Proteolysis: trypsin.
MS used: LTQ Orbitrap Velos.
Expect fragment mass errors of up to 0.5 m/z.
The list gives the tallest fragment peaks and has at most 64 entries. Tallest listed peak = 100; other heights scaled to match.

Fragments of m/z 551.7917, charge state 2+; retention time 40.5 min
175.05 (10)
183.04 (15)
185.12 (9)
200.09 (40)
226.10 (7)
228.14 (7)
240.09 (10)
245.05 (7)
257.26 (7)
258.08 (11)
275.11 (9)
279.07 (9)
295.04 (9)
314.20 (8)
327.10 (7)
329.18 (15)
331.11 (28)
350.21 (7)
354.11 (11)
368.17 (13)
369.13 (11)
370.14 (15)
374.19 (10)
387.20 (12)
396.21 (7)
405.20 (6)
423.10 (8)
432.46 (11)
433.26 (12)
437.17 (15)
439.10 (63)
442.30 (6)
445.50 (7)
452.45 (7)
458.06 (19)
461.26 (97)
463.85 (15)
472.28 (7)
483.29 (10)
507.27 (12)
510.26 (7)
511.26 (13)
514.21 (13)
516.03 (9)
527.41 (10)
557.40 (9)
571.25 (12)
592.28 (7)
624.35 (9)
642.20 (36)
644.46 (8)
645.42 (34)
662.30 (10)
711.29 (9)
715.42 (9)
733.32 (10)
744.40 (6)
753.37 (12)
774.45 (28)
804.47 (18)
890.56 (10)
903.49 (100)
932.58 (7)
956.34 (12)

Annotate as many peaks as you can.
183.04 → b2-NH3+
200.09 → b2+
257.26 → y2-H2O+
275.11 → y2+
329.18 → b3+
374.19 → y3+
452.45 → y8++
458.06 → b4+
461.26 → y4+
571.25 → b5+
624.35 → b6-H2O+
642.20 → b6+
645.42 → y6+
711.29 → b7-H2O+
774.45 → y7+
903.49 → y8+
956.34 → b9+

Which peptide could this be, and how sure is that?
AQEELASVQK, 99%

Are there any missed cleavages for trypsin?
No missed cleavages.

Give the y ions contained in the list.
y2, y3, y4, y6, y7 and y8.

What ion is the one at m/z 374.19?
m/z 374.19 represents y3+, namely the last 3 residues (VQK), charge 1+.